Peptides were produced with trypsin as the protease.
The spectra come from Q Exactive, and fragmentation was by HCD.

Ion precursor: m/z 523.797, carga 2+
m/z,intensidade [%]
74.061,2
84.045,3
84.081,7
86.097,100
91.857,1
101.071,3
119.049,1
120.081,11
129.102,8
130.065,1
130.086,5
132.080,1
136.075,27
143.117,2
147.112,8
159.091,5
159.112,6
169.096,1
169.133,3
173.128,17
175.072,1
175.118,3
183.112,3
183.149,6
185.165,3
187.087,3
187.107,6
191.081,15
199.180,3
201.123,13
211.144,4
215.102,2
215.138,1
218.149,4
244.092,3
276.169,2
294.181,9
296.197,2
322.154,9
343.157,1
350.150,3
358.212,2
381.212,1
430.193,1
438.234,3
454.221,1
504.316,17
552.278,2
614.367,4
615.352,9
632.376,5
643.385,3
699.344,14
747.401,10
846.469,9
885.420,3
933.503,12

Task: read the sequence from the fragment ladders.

The 2+ precursor at m/z 523.797 corresponds to a neutral mass of 1045.579 Da.

The y-ion series, read from the C-terminus, with a start of 19.018 (water plus a proton):
y1 147.112: +128.094 = K
y2 294.181: +147.069 = F
y4 504.316: +210.135 = a gap that fits L/I + P (order open)
y5 632.376: +128.060 = Q
y6 747.401: +115.025 = D
y7 846.469: +99.068 = V
y8 933.503: +87.034 = S
MH+ exceeds the last y ion by 113.08, corresponding to L/I

Partial sequence: LSVDQ[gap 210.135]FK. Each L may be isoleucine.

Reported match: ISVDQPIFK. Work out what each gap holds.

210.135 Da is PI, whose residues add up to 210.137.
Its calculated mass is 1045.581 Da, and the precursor gives 1045.579.

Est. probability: 0.99
Assigned peaks:
Q-NH3 immonium 84.045
K-NH3 immonium 84.081
L/I immonium 86.097
Q immonium 101.071
F immonium 120.081
y1-H2O 129.102
y1-NH3 130.086
y1 147.112
internal SV-CO 159.112
internal SV-H2O 169.096
a2 173.128
b2-H2O 183.112
internal PI-CO 183.149
internal SV 187.107
b2 201.123
internal PI 211.144
internal VD 215.102
internal DQ 244.092
y2-H2O 276.169
y2 294.181
internal VDQ 343.157
internal PIF 358.212
internal SVDQ 430.193
y4 504.316
y5-NH3 615.352
y5 632.376
y6 747.401
y7 846.469
y8 933.503